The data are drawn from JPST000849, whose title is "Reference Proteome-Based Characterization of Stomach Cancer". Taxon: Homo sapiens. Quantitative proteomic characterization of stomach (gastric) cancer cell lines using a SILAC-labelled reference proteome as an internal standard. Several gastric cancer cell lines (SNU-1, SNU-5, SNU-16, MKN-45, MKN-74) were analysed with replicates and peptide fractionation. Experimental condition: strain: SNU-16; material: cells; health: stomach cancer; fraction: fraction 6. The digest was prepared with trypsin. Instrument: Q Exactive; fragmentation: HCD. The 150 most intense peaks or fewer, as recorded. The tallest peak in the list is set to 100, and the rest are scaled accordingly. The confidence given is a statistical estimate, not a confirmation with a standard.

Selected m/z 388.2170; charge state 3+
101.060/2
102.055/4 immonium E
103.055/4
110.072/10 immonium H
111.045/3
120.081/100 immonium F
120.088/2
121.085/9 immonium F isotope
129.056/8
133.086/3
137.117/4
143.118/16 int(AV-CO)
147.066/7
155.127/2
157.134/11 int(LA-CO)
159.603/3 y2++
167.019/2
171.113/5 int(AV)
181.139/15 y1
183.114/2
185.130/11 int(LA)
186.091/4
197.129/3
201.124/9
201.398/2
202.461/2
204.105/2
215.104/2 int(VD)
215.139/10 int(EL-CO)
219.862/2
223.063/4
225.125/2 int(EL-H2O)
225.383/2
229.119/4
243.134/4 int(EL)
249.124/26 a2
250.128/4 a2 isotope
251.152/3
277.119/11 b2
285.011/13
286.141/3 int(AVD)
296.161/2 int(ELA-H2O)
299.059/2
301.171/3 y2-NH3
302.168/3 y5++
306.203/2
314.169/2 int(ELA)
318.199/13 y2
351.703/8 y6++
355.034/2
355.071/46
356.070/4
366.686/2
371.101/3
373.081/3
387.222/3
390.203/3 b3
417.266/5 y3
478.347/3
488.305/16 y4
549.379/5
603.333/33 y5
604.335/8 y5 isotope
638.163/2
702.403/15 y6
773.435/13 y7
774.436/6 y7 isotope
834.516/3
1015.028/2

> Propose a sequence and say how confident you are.
FELAVDAVHR(+6) - 99%

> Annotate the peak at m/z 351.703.
Assignment for m/z 351.703: y6++, i.e. the last 6 residues (VDAVHR), charge 2+.

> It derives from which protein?
Ataxin-2-like protein (ATXN2L, Q8WWM7), residues 156 to 165.

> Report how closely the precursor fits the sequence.
Against the calculated m/z of 388.2152, the error is +4.6 ppm.

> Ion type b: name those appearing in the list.
b2 and b3.